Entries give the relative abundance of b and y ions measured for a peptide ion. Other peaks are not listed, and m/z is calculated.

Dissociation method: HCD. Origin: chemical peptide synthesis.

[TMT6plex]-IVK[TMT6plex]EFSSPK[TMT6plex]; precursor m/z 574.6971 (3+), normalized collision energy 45
237.168 3 y2++
343.254 71 b1
376.276 33 y1
400.294 9 b3++
442.323 37 b2
464.815 23 b4++
473.328 100 y2
538.349 10 b5++
560.361 24 y3
581.865 11 b6++
625.381 4 b7++
640.884 6 y7++
647.393 25 y4
690.419 9 y8++
794.461 20 y5
799.581 6 b3
923.504 14 y6
928.623 8 b4
1162.724 3 b6
1249.756 1 b7
1379.830 1 y8

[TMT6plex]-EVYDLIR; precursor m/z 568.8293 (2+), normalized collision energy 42
175.119 64 y1
288.203 5 y2
359.213 28 b1
401.287 56 y3
458.281 22 b2
516.314 3 y4
621.345 11 b3
679.377 5 y5
736.371 100 b4
778.446 13 y6
849.456 18 b5

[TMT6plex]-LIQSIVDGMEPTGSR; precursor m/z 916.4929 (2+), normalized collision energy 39
175.119 16 y1
262.151 2 y2
319.172 6 y3
343.254 87 b1
420.220 1 y4
456.338 40 b2
517.273 60 y5
584.397 28 b3
646.315 4 y6
671.429 28 b4
777.356 2 y7
784.513 16 b5
834.377 100 y8
883.581 10 b6
949.404 8 y9
998.608 19 b7
1048.473 9 y10
1055.630 9 b8
1161.557 5 y11
1186.670 5 b9
1248.589 11 y12
1315.713 7 b10
1376.647 8 y13
1489.732 10 y14

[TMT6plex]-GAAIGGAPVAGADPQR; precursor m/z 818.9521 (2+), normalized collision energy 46
175.119 51 y1
287.192 19 b1
303.178 4 y2
358.229 39 b2
400.230 100 y3
429.266 44 b3
542.350 11 b4
599.371 10 b5
656.393 19 b6
727.430 15 b7

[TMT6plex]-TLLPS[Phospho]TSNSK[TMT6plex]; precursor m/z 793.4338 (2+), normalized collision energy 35
331.218 46 b1
376.276 23 y1
444.302 100 b2
463.308 11 y2
557.386 89 b3
577.351 8 y3
664.383 9 y4
765.430 11 y5

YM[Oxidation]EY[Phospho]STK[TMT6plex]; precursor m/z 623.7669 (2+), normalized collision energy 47
311.106 21 b2
376.276 100 y1
440.149 4 b3
477.323 65 y2
564.355 84 y3
807.385 19 y4
936.428 4 y5

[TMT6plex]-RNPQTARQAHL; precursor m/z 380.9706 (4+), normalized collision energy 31
132.102 35 y1
193.639 15 b1++
250.661 26 b2++
269.161 4 y2
348.201 16 y6++
351.875 25 b7+++
363.216 10 b4++
386.271 6 b1
394.562 56 b8+++
398.725 6 y7++
413.740 9 b5++
418.241 68 b9+++
449.259 29 b6++
463.927 100 b10+++
511.281 10 y9++
527.309 18 b7++
591.339 12 b8++
626.857 28 b9++
725.426 4 b4

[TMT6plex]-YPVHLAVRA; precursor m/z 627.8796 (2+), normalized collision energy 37
246.156 5 y2
333.706 8 y6++
345.224 4 y3
363.710 65 b4++
383.240 1 y7++
393.234 84 b1
416.262 8 y4
420.252 31 b5++
431.767 6 y8++
455.771 36 b6++
490.286 4 b2
505.305 6 b7++
529.346 10 y5
583.356 11 b8++
589.355 33 b3
666.405 12 y6
726.414 17 b4
765.473 5 y7
839.498 6 b5
862.526 100 y8
910.535 7 b6